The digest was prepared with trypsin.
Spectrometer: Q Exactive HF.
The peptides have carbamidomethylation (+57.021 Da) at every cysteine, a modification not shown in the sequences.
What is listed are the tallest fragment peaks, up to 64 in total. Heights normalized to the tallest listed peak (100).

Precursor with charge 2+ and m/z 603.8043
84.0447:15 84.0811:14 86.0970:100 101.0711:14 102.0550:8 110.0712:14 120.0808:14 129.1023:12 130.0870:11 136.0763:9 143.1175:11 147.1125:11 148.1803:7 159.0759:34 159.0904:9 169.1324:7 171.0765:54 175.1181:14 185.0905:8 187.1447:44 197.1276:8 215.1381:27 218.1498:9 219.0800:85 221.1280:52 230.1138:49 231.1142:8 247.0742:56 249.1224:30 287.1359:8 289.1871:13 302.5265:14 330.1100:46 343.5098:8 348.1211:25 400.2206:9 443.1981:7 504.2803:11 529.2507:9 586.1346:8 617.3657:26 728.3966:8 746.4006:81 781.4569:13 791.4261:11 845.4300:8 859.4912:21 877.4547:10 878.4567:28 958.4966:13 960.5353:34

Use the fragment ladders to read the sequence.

Neutral mass 1205.594 Da (precursor m/z 603.8043, 2+).

y series read C-terminus first; origin at water plus a proton (19.018):
y1 147.1125: +128.0947 = K
y2 218.1498: +71.0373 = A
y3 289.1871: +71.0373 = A
y5 504.2803: +215.0932 = a gap that fits N + T, or Q + S (order open)
y6 617.3657: +113.0854 = L/I
y7 746.4006: +129.0349 = E
y8 859.4912: +113.0906 = L/I
y9 960.5353: +101.0441 = T
The whole peptide (MH+) lies 246.07 above the last y ion, matching a gap that fits D + M (order open)

b ladder (N-terminus first), start = proton (1.007):
b2 247.0742: +246.0669 = a gap that fits D + M (order open)
b3 348.1211: +101.0469 = T

What the steps support is [gap 246.0669]TLEL[gap 215.0932]AAK; they leave the rest open. Read L as L or I.

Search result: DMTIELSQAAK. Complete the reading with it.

The gap of 246.0669 is DM, calculated 246.067.
The gap of 215.0932 is SQ, calculated 215.091.
Total: 1205.596 Da calculated, 1205.594 Da from the precursor.

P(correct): 99%
Matched peaks:
86.0970: L/I immonium
219.0800: a2
746.4006: y7
247.0742: b2
330.1100: b3-H2O
187.1447: int TI-CO
960.5353: y9
215.1381: int TI
617.3657: y6
348.1211: b3
859.4912: y8
84.0447: E-H2O immonium
84.0811: K-NH3 immonium
101.0711: Q immonium
289.1871: y3
129.1023: y1-H2O
504.2803: y5
130.0870: y1-NH3
147.1125: y1
218.1498: y2
400.2206: y4-NH3
102.0550: E immonium
287.1359: int SQA
728.3966: y7-H2O
197.1276: int TI-H2O
443.1981: b4-H2O